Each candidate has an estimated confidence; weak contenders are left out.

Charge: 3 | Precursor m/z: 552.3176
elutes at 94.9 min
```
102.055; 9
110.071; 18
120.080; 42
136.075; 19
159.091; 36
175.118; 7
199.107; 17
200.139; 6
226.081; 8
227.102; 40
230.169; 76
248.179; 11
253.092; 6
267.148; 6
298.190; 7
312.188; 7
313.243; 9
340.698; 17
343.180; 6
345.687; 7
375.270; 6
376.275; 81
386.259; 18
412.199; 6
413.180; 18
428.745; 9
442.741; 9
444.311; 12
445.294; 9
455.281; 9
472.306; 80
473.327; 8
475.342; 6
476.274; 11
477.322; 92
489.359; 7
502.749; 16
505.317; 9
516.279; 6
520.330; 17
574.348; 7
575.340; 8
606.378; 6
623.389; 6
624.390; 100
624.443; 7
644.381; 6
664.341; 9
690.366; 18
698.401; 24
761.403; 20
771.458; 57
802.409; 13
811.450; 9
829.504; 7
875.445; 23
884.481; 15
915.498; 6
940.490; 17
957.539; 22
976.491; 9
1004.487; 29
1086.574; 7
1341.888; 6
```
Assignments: 376.275 (y1 +K[TMT6plex]) | 477.322 (y2 +T) | 624.390 (y3 +F) | 771.458 (y4 +F) | 957.539 (y5 +W) | 1086.574 (y6 +E) | 472.306 (b2 +NK[TMT6plex]) | 698.401 (b4 +PE) | 884.481 (b5 +W) | 442.741 (b5^2) | 516.279 (b6^2 +F) | 606.378 (y3-18) | 455.281 (b2-17) | 340.698 (b4-18^2) | 444.311 (a2) | 199.107 (PE-28 internal) | 227.102 (PE internal) | 413.180 (PEW internal) | 102.055 (immonium E) | 120.080 (immonium F) | 159.091 (immonium W) | 230.169 (tag ion)
Possible identities:
1. NK[TMT6plex]PEWFFTK[TMT6plex] - 99%
Modified residues: a TMT 6/10/11-plex tag on K2 and a TMT 6/10/11-plex tag on K9 | Molecular formula: C75[13C]8H121N15[15N]2O18 | Monoisotopic mass: 1653.9285 Da | Intensity explained: 64% | Species: Felis catus | Observed mass: 1653.931 Da | Order taken from the database: N1-K2

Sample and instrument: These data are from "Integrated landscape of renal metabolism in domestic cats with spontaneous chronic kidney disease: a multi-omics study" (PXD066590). The sample was sourced from Felis catus. The sample: material: kidney cortex. enzyme=trypsin. The instrument in this experiment was Orbitrap Fusion Lumos.